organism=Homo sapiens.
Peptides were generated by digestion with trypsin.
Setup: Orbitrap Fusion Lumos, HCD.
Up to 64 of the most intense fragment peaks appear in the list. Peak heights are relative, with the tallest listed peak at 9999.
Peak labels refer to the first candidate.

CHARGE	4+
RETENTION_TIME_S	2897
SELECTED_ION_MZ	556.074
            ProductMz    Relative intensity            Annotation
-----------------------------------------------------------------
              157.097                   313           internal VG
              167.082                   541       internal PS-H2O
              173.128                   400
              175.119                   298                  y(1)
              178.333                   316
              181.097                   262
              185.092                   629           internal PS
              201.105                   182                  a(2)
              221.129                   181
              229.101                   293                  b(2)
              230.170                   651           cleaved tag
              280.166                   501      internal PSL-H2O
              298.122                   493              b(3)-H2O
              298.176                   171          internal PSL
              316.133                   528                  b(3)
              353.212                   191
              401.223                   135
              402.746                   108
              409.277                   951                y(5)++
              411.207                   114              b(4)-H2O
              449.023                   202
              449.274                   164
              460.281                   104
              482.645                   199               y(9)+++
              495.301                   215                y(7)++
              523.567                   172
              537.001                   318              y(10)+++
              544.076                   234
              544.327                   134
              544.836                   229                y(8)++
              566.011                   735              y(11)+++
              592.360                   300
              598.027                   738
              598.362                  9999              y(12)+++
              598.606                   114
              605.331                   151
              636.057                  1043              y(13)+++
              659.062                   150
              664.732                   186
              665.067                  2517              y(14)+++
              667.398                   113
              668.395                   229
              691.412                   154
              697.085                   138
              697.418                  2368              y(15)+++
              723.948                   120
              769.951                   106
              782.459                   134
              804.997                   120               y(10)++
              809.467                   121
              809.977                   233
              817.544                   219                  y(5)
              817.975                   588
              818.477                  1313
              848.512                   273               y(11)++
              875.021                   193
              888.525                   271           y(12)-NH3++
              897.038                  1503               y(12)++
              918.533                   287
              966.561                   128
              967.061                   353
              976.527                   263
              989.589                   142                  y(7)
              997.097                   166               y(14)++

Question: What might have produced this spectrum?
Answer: MPSLPSYK(tmt)VGDK(tmt)IATR 99%

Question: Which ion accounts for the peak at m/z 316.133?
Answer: m/z 316.133: b(3), the first 3 residues (MPS), charge 1+.

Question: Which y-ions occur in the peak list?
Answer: y1, y5, y7, y8, y9, y10, y11, y12, y13, y14 and y15.

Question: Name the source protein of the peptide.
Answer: Transketolase (TKT, P29401), residues 303 to 318.